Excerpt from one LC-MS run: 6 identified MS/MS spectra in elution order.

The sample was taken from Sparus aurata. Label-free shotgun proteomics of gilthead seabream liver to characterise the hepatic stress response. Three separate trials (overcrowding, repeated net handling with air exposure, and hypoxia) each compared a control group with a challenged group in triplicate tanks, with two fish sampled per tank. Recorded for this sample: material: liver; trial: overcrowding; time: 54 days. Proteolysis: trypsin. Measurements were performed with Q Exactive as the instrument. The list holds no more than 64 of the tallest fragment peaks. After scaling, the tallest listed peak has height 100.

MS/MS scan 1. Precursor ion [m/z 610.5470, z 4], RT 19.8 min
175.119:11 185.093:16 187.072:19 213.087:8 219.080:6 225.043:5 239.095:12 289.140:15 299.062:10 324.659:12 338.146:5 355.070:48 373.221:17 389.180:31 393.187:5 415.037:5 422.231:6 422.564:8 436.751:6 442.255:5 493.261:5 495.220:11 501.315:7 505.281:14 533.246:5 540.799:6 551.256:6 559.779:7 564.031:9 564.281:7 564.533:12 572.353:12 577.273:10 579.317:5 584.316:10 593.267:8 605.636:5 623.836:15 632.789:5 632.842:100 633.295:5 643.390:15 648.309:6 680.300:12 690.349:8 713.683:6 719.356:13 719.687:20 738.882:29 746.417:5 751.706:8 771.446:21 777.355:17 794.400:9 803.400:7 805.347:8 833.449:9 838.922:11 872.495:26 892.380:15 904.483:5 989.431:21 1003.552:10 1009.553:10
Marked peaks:
y(1): 175.12
y(3): 373.22
y(4): 501.32
y(5): 572.35
y(6): 643.39
y(7): 771.45
y(8): 872.50
y(8)(2+): 436.75
y(9): 1009.55
y(9)(2+): 505.28
y(10)(2+): 540.80
y(11)(2+): 584.32
y(12)(2+): 632.84
y(12)(3+): 422.23
y(13)(2+): 690.35
y(14)(2+): 738.88
y(15)(2+): 803.40
y(16)(2+): 838.92
y(21)(3+): 719.36
y(22)(3+): 751.71
y(22)(4+): 564.03
b(2): 187.07
b(14)(2+): 680.30
y(12)-18(2+): 623.84
y(15)-18(2+): 794.40
internal-PS: 185.09
internal-DP: 213.09
internal-HAE: 338.15
internal-GPTH: 393.19
internal-PSGPTH: 577.27
y(12)(3+)+i: 422.56
y(22)(4+)+i: 564.28
y(22)(4+)+2i: 564.53
y(21)(3+)+i: 719.69
Peptide matches:
1. ADPSGPTHAEPDPSAHTQAAKPTR | very high

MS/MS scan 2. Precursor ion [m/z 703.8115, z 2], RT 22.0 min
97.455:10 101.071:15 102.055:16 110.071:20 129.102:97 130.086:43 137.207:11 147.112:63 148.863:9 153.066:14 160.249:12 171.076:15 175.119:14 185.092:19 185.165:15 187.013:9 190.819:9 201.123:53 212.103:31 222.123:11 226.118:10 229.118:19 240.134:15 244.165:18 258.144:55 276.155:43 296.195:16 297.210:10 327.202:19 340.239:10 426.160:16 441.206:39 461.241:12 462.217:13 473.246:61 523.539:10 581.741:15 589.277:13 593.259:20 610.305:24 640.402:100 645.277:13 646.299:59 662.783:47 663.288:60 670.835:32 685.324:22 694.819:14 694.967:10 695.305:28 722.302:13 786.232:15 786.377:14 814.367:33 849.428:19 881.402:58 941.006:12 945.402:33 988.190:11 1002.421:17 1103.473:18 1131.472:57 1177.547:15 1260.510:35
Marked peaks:
y(1): 147.11
y(2): 276.16
y(4): 462.22
y(5): 593.26
y(6): 722.30
y(11)(2+): 646.30
b(2): 229.12
b(6): 685.32
b(7): 814.37
b(8): 945.40
b(9): 1002.42
b(10): 1131.47
b(11): 1260.51
y(1)-18: 129.10
y(1)-17: 130.09
y(2)-18: 258.14
a(2): 201.12
a(7): 786.38
a(10): 1103.47
prec-17(2+): 695.31
imm(Q): 101.07
imm(E): 102.06
Peptide matches:
1. DLQGRDEMGEEK | very high

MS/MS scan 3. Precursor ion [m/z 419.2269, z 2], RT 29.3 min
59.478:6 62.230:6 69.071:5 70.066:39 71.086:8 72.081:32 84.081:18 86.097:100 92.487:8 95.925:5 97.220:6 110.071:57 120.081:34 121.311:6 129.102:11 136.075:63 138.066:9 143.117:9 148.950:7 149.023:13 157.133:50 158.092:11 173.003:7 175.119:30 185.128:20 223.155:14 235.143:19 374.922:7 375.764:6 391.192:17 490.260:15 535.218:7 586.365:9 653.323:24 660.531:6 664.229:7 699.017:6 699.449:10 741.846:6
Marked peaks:
y(1): 175.12
y(3): 391.19
y(4): 490.26
y(5): 653.32
b(2): 185.13
y(1)-17: 158.09
a(2): 157.13
imm(V): 72.08
imm(L/I): 86.10
imm(Y): 136.08
Peptide matches:
1. ALYVSER | high
2. AIYVSER | very low

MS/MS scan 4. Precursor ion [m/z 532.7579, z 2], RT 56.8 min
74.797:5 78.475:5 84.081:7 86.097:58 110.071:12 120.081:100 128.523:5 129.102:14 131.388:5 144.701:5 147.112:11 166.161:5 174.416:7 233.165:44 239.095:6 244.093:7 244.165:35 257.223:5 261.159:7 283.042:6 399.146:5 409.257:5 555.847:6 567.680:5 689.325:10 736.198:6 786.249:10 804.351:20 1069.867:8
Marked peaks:
y(1): 147.11
y(2): 244.17
y(7): 689.33
y(8): 804.35
b(2): 261.16
y(1)-18: 129.10
a(2): 233.17
internal-DAG: 244.09
imm(K-17): 84.08
imm(L/I): 86.10
imm(F): 120.08
Peptide matches:
1. FLDAGGEMPK | high

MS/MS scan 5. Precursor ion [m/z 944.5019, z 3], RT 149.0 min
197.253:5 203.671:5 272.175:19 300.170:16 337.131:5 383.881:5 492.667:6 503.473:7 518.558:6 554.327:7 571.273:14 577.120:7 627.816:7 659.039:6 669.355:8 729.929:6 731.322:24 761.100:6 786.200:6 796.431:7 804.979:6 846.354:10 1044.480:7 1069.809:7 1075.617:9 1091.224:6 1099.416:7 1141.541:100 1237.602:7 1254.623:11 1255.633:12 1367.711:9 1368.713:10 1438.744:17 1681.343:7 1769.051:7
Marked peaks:
y(6): 731.32
y(7): 846.35
y(9): 1044.48
y(10): 1141.54
y(10)(2+): 571.27
y(11): 1254.62
y(11)(2+): 627.82
y(12): 1367.71
y(13): 1438.74
b(2): 300.17
b(8): 796.43
y(11)-17: 1237.60
a(2): 272.18
y(11)+i: 1255.63
y(12)+i: 1368.71
Peptide matches:
1. LWTGGPLADILQQALLPVVDHATC[Carbamidomethyl]SR | high

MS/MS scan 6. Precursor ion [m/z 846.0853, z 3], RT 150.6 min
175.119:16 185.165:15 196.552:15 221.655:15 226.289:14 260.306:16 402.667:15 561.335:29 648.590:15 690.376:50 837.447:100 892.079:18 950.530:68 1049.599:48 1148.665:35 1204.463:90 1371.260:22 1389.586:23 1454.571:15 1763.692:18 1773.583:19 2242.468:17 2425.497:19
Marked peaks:
y(1): 175.12
y(5): 561.34
y(6): 690.38
y(7): 837.45
y(8): 950.53
y(9): 1049.60
y(10): 1148.67
b(12): 1204.46
Peptide matches:
1. VGDDAEDQTASDLAVVLFETATLR | high